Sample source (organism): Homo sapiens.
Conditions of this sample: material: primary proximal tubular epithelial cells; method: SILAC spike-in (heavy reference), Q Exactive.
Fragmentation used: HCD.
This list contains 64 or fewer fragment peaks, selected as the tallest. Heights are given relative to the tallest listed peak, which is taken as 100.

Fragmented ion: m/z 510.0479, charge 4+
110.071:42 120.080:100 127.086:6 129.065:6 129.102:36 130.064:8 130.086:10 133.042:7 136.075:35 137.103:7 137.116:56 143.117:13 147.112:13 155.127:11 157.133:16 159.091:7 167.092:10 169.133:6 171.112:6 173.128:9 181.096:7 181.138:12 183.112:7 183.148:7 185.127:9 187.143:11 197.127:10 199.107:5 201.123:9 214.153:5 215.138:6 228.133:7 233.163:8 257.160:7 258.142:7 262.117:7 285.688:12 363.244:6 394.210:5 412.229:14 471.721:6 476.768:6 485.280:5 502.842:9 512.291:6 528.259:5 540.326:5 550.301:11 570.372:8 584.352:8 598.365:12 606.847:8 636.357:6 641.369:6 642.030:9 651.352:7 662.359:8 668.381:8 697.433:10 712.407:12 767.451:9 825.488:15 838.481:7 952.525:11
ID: IATRGVVQLFNAVQKHQK (0.99)
Mods: none; Monoisotopic mass: 2036.1643 Da; Precursor error: -0.9 ppm; Matched intensity: 55%; Bond coverage: 13 of 17; Precursor neutral mass: 2036.162 Da; Order taken from the database: T3-V6, H16-Q17
Fragment ions:
110.071 → imm H
120.080 → imm F
129.102 → y1-H2O
130.086 → y1-NH3
143.117 → internal AV-CO
147.112 → y1
157.133 → a2
171.112 → internal AV
185.127 → b2
228.133 → internal VQ
257.160 → y2-H2O
258.142 → y2-NH3
262.117 → internal FN
412.229 → y3
476.768 → y8(2+)
540.326 → y4
550.301 → y9(2+)
570.372 → a6
598.365 → b6
606.847 → y10(2+)
642.030 → y17(3+)
651.352 → y5-NH3
662.359 → y11-NH3(2+)
668.381 → y5
697.433 → b7
767.451 → y6
825.488 → b8
838.481 → y7
952.525 → y8